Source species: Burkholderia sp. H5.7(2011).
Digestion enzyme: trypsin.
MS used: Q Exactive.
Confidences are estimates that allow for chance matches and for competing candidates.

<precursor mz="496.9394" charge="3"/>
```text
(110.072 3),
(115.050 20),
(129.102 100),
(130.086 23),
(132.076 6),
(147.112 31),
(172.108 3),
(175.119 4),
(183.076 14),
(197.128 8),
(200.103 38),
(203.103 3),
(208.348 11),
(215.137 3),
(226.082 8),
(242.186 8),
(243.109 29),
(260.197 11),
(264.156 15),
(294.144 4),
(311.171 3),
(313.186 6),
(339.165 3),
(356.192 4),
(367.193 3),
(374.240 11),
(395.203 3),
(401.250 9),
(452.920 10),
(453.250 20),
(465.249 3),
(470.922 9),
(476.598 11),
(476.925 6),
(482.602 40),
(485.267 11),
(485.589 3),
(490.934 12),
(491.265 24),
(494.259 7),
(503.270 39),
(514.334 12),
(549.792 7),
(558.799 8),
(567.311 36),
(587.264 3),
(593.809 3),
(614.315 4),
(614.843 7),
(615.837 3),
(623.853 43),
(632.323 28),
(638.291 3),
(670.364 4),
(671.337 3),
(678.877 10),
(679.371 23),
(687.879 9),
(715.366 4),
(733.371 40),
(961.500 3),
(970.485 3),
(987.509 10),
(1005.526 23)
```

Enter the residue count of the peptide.
Its length is 13 residues.

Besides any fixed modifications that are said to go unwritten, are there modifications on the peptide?
Yes. Modification entry: carbamylation on the N-terminus.

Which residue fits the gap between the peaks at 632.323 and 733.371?
The match is threonine (T): gap 101.048, residue mass 101.048.

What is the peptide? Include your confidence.
[Carbamyl]-AQLKGSKTEENLK
ID confidence: 85%

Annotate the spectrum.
{"b1": 115.050, "y1-H2O": 129.102, "y1-NH3": 130.086, "y1": 147.112, "b2-NH3": 226.082, "y2-H2O": 242.186, "b2": 243.109, "y2": 260.197, "b3-NH3": 339.165, "b3": 356.192, "y6^2": 367.193, "y3": 374.240, "int(KGSK)": 401.250, "y4-H2O": 485.267, "prec-H2O^3": 490.934, "prec-NH3^3": 491.265, "y9-H2O^2": 494.259, "y9^2": 503.270, "y10-NH3^2": 558.799, "y10^2": 567.311, "y5-H2O": 614.315, "y11-H2O^2": 614.843, "y11^2": 623.853, "y5": 632.323, "y12-H2O^2": 678.877, "y12-NH3^2": 679.371, "y12^2": 687.879, "y6-H2O": 715.366, "y6": 733.371, "y9-H2O": 987.509, "y9": 1005.526}

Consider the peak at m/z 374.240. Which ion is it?
Peak at m/z 374.240, assigned y3: the last 3 residues (NLK), charge 1+.

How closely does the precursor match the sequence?
Theory gives m/z 496.9387; the error is then +1.3 ppm.

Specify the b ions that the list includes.
b1, b2 and b3.